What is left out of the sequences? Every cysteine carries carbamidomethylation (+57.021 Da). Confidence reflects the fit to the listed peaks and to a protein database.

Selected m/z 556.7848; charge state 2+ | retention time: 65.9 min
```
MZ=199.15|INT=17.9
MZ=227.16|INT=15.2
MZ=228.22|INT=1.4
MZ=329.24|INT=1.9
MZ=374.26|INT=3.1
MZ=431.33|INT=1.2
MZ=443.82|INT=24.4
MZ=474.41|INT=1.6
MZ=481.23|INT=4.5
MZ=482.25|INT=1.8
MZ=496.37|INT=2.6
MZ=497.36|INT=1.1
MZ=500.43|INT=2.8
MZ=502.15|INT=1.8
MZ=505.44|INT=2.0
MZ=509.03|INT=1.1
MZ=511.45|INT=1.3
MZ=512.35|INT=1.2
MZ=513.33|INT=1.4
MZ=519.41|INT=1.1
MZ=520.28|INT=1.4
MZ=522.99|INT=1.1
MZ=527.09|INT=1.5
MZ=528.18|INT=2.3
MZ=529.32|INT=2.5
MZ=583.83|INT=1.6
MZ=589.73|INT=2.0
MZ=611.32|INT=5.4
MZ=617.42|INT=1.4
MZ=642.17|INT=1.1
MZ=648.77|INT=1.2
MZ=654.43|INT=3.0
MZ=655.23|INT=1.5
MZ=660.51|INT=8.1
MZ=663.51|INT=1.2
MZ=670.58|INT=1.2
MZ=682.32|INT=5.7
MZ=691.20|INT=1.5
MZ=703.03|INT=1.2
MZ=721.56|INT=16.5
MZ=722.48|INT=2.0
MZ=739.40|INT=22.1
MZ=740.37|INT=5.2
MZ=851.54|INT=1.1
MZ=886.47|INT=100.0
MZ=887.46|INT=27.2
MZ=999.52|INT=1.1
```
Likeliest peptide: LIFGADYADK (prob. 0.99)
Mods: none | Mass error: +0.1 ppm | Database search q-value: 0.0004 | Source protein: Protein translocase subunit SecA (secA, Q601A7) | Location: 936-945 | Measured neutral mass: 1111.555 Da | Residues whose order the peaks leave open: Y7-K10
Identified fragments: 199.15 [a2], 227.16 [b2], 374.26 [b3], 443.82 [y8^2+], 496.37 [y4], 497.36 [y4 M+1], 500.43 [y9^2+], 611.32 [y5], 682.32 [y6], 739.40 [y7], 740.37 [y7 M+1], 886.47 [y8], 887.46 [y8 M+1]

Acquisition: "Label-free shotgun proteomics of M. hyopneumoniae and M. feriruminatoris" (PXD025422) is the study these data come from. The study covers Mesomycoplasma hyopneumoniae 232 and Mycoplasma feriruminatoris. Sample details: strain: 232; material: cells; medium: Hayflick medium without glucose with 0.5% sodium pyruvate; time: 48 h growth. Protein digestion was performed with trypsin. Instrument used: LTQ Orbitrap Velos. Fragmentation used: CID. MS2 resolution: low (0.5 m/z tolerance).